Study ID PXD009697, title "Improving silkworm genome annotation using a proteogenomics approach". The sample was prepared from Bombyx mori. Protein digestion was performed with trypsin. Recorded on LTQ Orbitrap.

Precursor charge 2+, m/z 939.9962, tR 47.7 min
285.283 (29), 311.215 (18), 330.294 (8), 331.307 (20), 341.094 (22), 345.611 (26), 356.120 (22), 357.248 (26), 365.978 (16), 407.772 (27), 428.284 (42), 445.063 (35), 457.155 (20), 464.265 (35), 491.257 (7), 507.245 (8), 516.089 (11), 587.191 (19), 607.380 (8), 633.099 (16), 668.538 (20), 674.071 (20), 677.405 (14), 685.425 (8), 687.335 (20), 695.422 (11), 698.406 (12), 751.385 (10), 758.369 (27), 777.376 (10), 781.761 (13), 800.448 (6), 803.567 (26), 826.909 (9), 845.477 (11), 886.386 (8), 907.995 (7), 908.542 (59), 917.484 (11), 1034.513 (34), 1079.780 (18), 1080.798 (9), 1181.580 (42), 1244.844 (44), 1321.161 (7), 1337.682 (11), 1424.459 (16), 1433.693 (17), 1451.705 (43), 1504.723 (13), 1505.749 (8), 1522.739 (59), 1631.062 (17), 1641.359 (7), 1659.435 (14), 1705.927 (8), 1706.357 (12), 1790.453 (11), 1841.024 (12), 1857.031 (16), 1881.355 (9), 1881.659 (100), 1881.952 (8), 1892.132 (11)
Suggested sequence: LIVTDGVFSM(ox)DGTVAPIK, 0.99
Monoisotopic mass: 1877.9809 Da | Precursor mass error: -1.6 ppm | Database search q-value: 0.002 | Taxon: Bombyx mori | Order taken from the database: T4-D5, G6-V7, S9-M10, G12-V14, P16-K18
Interpreted peaks:
357.248 → y(3)
428.284 → y(4)
685.425 → y(7)
698.406 → b(7)
777.376 → y(15)^2+
800.448 → y(8)
826.909 → y(16)^2+
845.477 → b(8)
907.995 → prec-CH4SO^2+
1034.513 → y(10)
1181.580 → y(11)
1337.682 → y(13)
1433.693 → b(14)-H2O
1451.705 → b(14)
1504.723 → b(15)-H2O
1522.739 → b(15)